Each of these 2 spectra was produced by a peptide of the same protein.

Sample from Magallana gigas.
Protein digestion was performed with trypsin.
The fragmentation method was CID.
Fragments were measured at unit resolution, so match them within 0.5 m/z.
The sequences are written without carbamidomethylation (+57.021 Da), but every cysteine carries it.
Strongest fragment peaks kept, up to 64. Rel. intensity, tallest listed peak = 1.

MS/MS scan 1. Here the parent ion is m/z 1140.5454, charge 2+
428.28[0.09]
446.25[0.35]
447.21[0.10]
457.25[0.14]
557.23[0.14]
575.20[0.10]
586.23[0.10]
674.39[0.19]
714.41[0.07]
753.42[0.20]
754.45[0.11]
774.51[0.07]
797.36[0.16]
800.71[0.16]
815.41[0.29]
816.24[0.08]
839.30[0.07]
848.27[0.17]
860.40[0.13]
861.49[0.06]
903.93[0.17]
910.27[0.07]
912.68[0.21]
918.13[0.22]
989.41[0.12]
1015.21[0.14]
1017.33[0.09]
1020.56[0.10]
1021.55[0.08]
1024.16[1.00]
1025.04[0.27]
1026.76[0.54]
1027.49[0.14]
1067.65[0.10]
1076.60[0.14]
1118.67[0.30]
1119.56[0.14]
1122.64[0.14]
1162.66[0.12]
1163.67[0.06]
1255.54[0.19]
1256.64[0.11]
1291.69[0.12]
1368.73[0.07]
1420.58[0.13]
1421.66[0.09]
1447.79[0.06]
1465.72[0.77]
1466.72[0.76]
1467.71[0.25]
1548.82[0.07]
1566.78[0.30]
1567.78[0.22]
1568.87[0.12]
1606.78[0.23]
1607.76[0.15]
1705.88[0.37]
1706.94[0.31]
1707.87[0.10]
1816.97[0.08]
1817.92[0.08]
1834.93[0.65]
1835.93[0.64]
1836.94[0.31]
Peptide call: (ac)-ADVEEKTPLHEESVVEPDSK (very strong)
Peaks accounted for: y4-H2O (428.28), y4 (446.25), y4 isotope (447.21), b4 (457.25), y5-H2O (557.23), y5 (575.20), b5 (586.23), y6 (674.39), b6 (714.41), b7-H2O (797.36), b7 (815.41), b7 isotope (816.24), y15^2 (848.27), y8 (860.40), y8 isotope (861.49), y16^2 (912.68), b16^2 (918.13), y9 (989.41), b18^2 (1024.16), y18^2 (1026.76), b19^2 (1067.65), y10 (1118.67), y10 isotope (1119.56), b10 (1162.66), b10 isotope (1163.67), y11 (1255.54), y11 isotope (1256.64), b11 (1291.69), y12 (1368.73), b12 (1420.58), b12 isotope (1421.66), y13-H2O (1447.79), y13 (1465.72), y13 isotope (1466.72), y14-H2O (1548.82), y14 (1566.78), y14 isotope (1567.78), b14 (1606.78), b14 isotope (1607.76), b15 (1705.88), b15 isotope (1706.94), b16-H2O (1816.97), b16 (1834.93), b16 isotope (1835.93)

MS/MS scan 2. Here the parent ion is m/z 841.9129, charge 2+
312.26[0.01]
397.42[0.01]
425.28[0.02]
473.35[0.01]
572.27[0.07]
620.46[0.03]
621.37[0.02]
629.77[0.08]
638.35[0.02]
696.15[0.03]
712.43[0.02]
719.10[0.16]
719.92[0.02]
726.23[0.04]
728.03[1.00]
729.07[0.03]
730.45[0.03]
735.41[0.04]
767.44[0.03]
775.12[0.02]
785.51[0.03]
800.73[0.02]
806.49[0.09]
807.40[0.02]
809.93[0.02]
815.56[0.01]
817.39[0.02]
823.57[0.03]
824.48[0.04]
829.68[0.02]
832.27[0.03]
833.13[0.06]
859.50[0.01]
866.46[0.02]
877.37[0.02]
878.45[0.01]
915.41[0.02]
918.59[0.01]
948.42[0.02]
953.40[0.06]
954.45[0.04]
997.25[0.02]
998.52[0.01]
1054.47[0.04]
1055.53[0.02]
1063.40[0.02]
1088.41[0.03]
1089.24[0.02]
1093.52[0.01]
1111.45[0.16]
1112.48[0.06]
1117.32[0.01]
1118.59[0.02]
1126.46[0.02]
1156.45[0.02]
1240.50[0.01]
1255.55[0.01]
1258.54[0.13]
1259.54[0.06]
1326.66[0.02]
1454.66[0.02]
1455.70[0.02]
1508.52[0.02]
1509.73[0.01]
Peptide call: IDPVFGTM(ox)ADFNALR (very strong)
Peaks accounted for: b4 (425.28), b5 (572.27), y5 (620.46), y11^2 (629.77), b7-H2O (712.43), y13-H2O^2 (719.10), y13^2 (728.03), b7 (730.45), y6 (735.41), y14^2 (785.51), y7 (806.49), y7 isotope (807.40), precursor-H2O^2 (833.13), b8 (877.37), b8 isotope (878.45), b9 (948.42), y8 (953.40), y8 isotope (954.45), y9 (1054.47), y9 isotope (1055.53), b10 (1063.40), y10 (1111.45), y10 isotope (1112.48), y11 (1258.54), y11 isotope (1259.54)

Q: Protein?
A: Glycosyl hydrolase family 13 catalytic domain-containing protein (A0A8W8I5U2).

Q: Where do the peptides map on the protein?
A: ADVEEKTPLHEESVVEPDSK (2-21), IDPVFGTMADFNALR (178-192).

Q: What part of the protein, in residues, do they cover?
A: They cover 6% of the protein, 35 of its 622 residues.